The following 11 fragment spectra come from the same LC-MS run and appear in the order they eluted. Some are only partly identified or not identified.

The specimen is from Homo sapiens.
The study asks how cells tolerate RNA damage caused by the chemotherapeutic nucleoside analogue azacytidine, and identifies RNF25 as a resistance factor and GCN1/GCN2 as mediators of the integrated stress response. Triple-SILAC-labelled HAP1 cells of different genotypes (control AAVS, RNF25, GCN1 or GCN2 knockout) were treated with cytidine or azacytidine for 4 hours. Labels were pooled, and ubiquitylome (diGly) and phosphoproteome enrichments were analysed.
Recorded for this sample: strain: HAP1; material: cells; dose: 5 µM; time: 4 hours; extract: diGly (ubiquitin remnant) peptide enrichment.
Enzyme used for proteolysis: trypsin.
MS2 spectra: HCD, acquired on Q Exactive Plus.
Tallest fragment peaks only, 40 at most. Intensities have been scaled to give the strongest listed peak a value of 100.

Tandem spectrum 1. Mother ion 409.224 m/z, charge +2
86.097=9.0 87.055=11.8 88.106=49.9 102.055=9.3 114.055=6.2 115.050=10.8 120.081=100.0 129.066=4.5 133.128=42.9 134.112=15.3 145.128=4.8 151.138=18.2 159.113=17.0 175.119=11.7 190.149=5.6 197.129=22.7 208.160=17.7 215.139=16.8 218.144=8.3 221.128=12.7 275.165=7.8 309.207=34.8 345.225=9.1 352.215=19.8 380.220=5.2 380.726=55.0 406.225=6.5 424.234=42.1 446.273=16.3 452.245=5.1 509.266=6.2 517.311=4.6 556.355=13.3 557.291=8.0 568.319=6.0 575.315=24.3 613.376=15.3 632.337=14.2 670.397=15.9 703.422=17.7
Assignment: ELEATVR, 90%
Formula: C34H60N10O13 | Bonds covered: 3 of 6 | Protein match: Xin actin-binding repeat-containing protein 1 (XIRP1, Q702N8) | Location: 174-180
Ion assignments: {"y5": 575.315, "a2": 215.139, "y4": 446.273, "y6-H2O": 670.397, "y1": 175.119, "a1": 102.055, "immonium L/I": 86.097}

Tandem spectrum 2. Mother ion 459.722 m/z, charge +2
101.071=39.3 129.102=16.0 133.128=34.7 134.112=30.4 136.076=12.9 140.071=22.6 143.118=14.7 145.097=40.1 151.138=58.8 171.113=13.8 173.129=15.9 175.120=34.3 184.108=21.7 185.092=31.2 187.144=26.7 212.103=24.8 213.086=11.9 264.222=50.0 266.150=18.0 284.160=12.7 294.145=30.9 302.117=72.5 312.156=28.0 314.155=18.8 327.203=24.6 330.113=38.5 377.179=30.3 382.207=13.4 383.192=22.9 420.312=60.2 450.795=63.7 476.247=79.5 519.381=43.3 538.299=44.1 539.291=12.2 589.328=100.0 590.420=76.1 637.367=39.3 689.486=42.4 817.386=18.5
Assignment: TC[+125.0477]IVSDR, 90%
Protein match: Kinesin-like protein KIF23 (KIF23, Q02241) | Location: 758-764
Ion assignments: {"y5": 589.328, "y4": 476.247, "a2": 302.117, "b2": 330.113, "y1": 175.120, "y3": 377.179, "y6": 817.386}

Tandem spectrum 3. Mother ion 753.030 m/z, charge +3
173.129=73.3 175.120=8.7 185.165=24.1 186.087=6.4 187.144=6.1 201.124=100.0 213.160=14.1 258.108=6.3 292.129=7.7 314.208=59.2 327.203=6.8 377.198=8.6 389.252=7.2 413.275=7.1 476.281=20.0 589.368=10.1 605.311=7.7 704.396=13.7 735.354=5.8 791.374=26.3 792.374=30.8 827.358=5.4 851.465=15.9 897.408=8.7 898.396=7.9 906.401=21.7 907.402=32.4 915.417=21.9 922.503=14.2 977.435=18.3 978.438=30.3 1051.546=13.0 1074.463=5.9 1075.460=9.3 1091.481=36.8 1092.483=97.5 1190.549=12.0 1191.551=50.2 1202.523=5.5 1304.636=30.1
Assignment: QTIDNSQGAYQEAFDISK(+114.04)K, 85%; alternatively anything else, 15%
Formula: C96H149N27O36 | Bonds covered: 8 of 18 | Protein match: 14-3-3 protein theta (YWHAQ, P27348) | Location: 140-158
Ion assignments: {"b9": 915.417, "y3": 476.281, "y6": 851.465, "y7": 922.503, "y5": 704.396, "y8": 1051.546, "y4": 589.368, "b9-H2O": 897.408, "b9-NH3": 898.396, "y2": 389.252, "b8-NH3": 827.358}

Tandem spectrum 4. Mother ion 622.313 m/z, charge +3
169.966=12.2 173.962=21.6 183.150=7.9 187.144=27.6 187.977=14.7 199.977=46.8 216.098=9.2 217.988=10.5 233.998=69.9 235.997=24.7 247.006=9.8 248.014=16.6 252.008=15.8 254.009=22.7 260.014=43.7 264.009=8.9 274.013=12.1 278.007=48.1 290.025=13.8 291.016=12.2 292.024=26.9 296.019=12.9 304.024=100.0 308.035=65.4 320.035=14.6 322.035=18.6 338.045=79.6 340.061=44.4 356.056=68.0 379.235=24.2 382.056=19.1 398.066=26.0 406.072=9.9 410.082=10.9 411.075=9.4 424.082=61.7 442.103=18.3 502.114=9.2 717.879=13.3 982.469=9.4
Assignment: ESDVPLKTEEFEVTK(+114.04), 55%; alternatively anything else, 45%
Ion assignments: {"y11++": 717.879, "b9-NH3": 982.469}

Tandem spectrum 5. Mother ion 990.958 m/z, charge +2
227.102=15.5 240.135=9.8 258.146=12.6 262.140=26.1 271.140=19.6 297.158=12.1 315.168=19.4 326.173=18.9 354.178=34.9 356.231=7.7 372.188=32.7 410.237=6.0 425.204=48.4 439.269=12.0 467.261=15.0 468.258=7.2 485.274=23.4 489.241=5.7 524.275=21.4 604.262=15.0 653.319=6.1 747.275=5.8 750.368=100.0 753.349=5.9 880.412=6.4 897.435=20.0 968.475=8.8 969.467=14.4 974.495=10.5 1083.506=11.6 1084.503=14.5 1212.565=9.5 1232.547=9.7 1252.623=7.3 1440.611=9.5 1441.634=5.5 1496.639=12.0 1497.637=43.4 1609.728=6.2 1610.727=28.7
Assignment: EK[+114.0429]LGC[+125.0477]QDAFPEVYDK, 90%
Protein match: Delta(24)-sterol reductase (DHCR24, Q15392) | Location: 495-509
Ion assignments: {"y6": 750.368, "y3": 425.204, "b2-H2O": 354.178, "b2": 372.188, "y2": 262.140, "b3": 485.274, "y4": 524.275, "y7": 897.435, "internal PEV": 326.173, "internal PE": 227.102, "internal PEVYD": 604.262, "b3-H2O": 467.261, "y9 isotope": 1084.503, "y12": 1496.639, "y9": 1083.506, "b11-NH3": 1440.611, "y8": 968.475, "internal K[+114.0429]L": 356.231, "b6-H2O": 880.412, "y13": 1609.728, "y5": 653.319}

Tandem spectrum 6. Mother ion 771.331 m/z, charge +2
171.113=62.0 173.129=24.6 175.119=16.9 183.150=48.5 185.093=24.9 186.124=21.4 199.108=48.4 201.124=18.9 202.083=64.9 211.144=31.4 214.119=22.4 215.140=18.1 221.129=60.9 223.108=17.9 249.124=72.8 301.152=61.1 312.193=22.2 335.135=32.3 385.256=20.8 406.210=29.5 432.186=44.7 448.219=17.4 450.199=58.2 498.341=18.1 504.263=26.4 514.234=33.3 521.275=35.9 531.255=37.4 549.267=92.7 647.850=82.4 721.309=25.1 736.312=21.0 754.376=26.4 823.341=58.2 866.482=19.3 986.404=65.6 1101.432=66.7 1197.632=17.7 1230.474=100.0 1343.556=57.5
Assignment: TPLEDYSGEC[+125.0477]FR, 90%
Protein match: Probable ATP-dependent RNA helicase DHX37 (DHX37, Q8IY37) | Location: 447-458
Ion assignments: {"y9": 1230.474, "y8": 1101.432, "y7": 986.404, "a2": 171.113, "y6": 823.341, "y10": 1343.556, "b2": 199.108, "b3": 312.193, "y5": 736.312, "y1": 175.119}

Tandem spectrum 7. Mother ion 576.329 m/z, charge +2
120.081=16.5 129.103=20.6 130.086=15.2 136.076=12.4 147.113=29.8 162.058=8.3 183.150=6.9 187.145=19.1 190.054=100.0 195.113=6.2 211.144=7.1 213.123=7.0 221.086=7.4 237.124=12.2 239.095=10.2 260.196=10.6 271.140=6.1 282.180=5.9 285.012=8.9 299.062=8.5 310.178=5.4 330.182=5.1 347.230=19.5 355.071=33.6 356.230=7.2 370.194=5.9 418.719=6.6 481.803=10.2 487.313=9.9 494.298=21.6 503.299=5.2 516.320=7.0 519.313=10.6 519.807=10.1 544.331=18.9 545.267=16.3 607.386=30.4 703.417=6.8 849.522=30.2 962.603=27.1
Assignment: (+42.01)-M(+15.99)IK(+114.04)LFSLK, 99%
Formula: C53H90N12O14S | Bonds covered: 7 of 7 | Protein match: NEDD8-conjugating enzyme Ubc12 (UBE2M, P61081) | Location: 1-8
Ion assignments: {"b1": 190.054, "y5": 607.386, "y6": 849.522, "y1": 147.113, "y7": 962.603, "y4": 494.298, "y1-H2O": 129.103, "y3": 347.230, "p-CH4SO++": 544.331, "immonium F": 120.081, "b3": 545.267, "y1-NH3": 130.086, "y2": 260.196, "y7++": 481.803, "a1": 162.058, "internal IK(+114.04)": 356.230, "internal K(+114.04)LF": 503.299}

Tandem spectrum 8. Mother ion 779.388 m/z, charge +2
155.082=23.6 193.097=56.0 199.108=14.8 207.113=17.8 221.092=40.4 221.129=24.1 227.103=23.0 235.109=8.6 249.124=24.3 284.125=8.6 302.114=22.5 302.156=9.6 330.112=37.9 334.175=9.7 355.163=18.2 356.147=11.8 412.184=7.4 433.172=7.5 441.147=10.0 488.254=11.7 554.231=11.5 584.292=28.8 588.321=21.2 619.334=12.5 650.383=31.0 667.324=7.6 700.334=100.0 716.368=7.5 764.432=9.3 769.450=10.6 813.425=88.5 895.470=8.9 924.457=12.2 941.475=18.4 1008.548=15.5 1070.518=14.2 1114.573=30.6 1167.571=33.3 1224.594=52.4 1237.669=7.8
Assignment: GYLGPEQLPDC[+125.0477]LK, 90%
Protein match: Malate dehydrogenase, mitochondrial (MDH2, P40926) | Location: 79-91
Ion assignments: {"y5": 700.334, "y6": 813.425, "a2": 193.097, "y10": 1224.594, "b2": 221.092, "y9": 1167.571, "y9++": 584.292, "internal GP": 155.082, "internal PE": 227.103, "y7": 941.475, "internal PEQ": 355.163, "internal PE-CO": 199.108, "b10": 1070.518, "y7-NH3": 924.457, "b5": 488.254, "internal LPDC[+125.0477]": 554.231, "internal PDC[+125.0477]": 441.147, "b3": 334.175, "internal GPE": 284.125, "internal GPEQ": 412.184}

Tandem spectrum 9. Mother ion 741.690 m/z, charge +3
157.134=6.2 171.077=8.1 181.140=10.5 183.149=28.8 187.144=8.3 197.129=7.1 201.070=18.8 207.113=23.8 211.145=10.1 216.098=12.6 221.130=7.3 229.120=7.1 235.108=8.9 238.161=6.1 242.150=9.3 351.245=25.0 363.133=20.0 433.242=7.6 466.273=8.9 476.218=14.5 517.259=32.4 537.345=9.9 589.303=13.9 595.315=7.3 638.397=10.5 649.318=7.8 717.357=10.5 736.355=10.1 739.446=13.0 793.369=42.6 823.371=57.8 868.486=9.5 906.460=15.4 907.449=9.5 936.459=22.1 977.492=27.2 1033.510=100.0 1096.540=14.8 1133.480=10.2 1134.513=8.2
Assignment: SFC[+125.0477]SMAGPNLIAIGSSESAQK, 90%
Protein match: N(G),N(G)-dimethylarginine dimethylaminohydrolase 1 (DDAH1, O94760) | Location: 176-196
Ion assignments: {"y8": 793.369, "y10": 977.492, "a2": 207.113, "y9": 906.460, "b10": 1133.480, "y7": 736.355, "internal AIG": 242.150, "b2": 235.108, "y6": 649.318, "y4": 433.242}

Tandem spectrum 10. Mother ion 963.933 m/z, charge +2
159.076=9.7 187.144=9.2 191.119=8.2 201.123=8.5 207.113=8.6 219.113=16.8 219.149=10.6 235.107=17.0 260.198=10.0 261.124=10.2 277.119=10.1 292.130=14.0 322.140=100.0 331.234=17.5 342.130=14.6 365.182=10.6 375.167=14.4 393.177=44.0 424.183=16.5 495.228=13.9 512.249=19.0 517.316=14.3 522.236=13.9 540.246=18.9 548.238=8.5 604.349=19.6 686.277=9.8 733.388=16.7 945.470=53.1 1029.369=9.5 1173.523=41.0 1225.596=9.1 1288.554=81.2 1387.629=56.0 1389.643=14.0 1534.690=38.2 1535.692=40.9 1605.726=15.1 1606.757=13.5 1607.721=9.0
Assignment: TGYAFVDC[+125.0477]PDESWALK, 90%
Protein match: Insulin-like growth factor 2 mRNA-binding protein 3 (IGF2BP3, O00425) | Location: 37-52
Ion assignments: {"b3": 322.140, "y10": 1288.554, "y11": 1387.629, "y8": 945.470, "b4": 393.177, "y9": 1173.523, "y12 isotope": 1535.692, "y12": 1534.690, "y5": 604.349, "a5": 512.249, "b5": 540.246, "y3": 331.234, "internal YA": 235.107, "internal AF": 219.113, "y6": 733.388, "y13": 1605.726, "internal PDE": 342.130, "b4-H2O": 375.167, "y4": 517.316, "internal GYA": 292.130, "b5-H2O": 522.236, "a4": 365.182, "y2": 260.198, "internal PDESWA": 686.277, "b2": 159.076, "internal YA-CO": 207.113, "internal AF-CO": 191.119}

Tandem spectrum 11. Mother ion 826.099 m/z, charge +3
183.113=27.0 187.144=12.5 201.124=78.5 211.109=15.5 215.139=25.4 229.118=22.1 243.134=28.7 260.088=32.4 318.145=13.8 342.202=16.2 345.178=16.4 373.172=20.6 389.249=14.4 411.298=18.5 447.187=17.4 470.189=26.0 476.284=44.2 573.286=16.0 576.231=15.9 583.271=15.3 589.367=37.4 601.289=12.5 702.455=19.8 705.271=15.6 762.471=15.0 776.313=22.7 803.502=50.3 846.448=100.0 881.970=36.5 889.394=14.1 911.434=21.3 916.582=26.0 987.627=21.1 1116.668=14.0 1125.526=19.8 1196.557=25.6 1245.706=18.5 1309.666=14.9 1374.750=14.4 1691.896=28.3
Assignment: EVSDGIIAPGYEEEALTILSK(+114.04)K, 95%
Formula: C109H178N26O39 | Bonds covered: 14 of 21 | Protein match: Bifunctional purine biosynthesis protein ATIC (ATIC, P31939) | Location: 336-357
Ion assignments: {"y14++": 846.448, "a2": 201.124, "y6": 803.502, "y3": 476.284, "y4": 589.367, "y15++": 881.970, "internal SDG": 260.088, "y14": 1691.896, "y7": 916.582, "b5-H2O": 470.189, "internal LT": 215.139, "b2": 229.118, "y8": 987.627, "internal SDGI": 373.172, "y5": 702.455, "y10": 1245.706, "internal PGYE": 447.187, "a6": 573.286, "internal PGYEE": 576.231, "internal PGYEEE": 705.271, "b2-H2O": 211.109, "b6-H2O": 583.271, "y11": 1374.750, "y2": 389.249, "y9": 1116.668, "internal PGY": 318.145, "internal LT-CO": 187.144, "b6": 601.289}